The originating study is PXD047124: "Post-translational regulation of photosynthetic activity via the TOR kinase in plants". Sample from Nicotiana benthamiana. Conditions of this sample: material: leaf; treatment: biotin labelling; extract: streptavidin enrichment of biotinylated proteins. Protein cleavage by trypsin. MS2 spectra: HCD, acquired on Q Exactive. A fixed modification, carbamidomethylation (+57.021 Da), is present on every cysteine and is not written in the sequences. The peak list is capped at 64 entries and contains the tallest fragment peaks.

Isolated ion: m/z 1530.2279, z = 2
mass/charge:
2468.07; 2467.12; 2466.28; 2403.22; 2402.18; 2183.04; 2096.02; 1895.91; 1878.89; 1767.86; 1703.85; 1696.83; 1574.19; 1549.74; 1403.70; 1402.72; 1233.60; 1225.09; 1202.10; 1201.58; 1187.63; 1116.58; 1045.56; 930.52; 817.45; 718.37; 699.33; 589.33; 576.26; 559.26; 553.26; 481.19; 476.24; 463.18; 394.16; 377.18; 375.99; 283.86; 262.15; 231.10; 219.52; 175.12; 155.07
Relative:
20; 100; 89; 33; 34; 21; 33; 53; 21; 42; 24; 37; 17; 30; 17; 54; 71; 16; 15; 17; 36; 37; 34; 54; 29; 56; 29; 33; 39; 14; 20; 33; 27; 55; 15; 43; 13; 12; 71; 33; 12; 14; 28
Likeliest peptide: TEYSIPDASSIQAFM(ox)SQAADLVELVDSR (firm)
Modified residues: oxidation on M15
Calculated monoisotopic mass: 3058.4441 Da
Explained intensity: 71%
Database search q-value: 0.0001
Observed mass: 3058.441 Da
Explained peaks: y1 175.12; b2 231.10; y2 262.15; y3 377.18; b3 394.16; b4-H2O 463.18; y4 476.24; b4 481.19; b5-H2O 576.26; y5 589.33; y6 718.37; y7 817.45; y8 930.52; y9 1045.56; y10 1116.58; y11 1187.63; y23-NH3^2 1225.09; y23^2 1233.60; y13 1402.72; y14 1549.74; y15 1696.83; y16-CH4SO 1703.85; y16 1767.86; y17-NH3 1878.89; y17 1895.91; y19 2096.02; y20 2183.04; y23-CH4SO 2402.18